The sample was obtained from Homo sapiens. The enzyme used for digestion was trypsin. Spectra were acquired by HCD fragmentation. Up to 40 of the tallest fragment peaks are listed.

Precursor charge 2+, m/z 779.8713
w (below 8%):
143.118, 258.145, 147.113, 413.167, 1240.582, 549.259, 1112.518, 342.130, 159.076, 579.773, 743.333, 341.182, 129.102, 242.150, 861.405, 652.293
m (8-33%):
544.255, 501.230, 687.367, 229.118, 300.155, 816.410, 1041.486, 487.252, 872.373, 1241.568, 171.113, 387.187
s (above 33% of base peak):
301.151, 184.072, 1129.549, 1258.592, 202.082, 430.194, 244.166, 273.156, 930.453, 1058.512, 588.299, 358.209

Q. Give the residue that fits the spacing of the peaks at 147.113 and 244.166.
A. The spacing comes out at 97.053. That corresponds to proline (P), residue mass 97.053.

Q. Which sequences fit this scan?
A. [Carbamyl]-SAVEAQNEVTENPK
Confidence: 0.99

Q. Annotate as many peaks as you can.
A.
| m/z | ion |
|---|---|
| 129.10 | y1-H2O |
| 143.12 | internal AV-CO |
| 147.11 | y1 |
| 171.11 | internal AV |
| 184.07 | b2-H2O |
| 202.08 | b2 |
| 229.12 | internal VE |
| 244.17 | y2 |
| 273.16 | a3 |
| 300.16 | internal AVE |
| 301.15 | b3 |
| 341.18 | y3-NH3 |
| 358.21 | y3 |
| 430.19 | b4 |
| 487.25 | y4 |
| 501.23 | b5 |
| 588.30 | y5 |
| 687.37 | y6 |
| 743.33 | b7 |
| 816.41 | y7 |
| 872.37 | b8 |
| 930.45 | y8 |
| 1041.49 | y9-NH3 |
| 1058.51 | y9 |
| 1112.52 | y10-NH3 |
| 1129.55 | y10 |
| 1240.58 | y11-H2O |
| 1241.57 | y11-NH3 |
| 1258.59 | y11 |

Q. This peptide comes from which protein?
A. Leucine-rich repeat flightless-interacting protein 1 (LRRFIP1, Q32MZ4), residues 618 to 631.

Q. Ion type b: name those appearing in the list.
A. b2, b3, b4, b5, b7 and b8.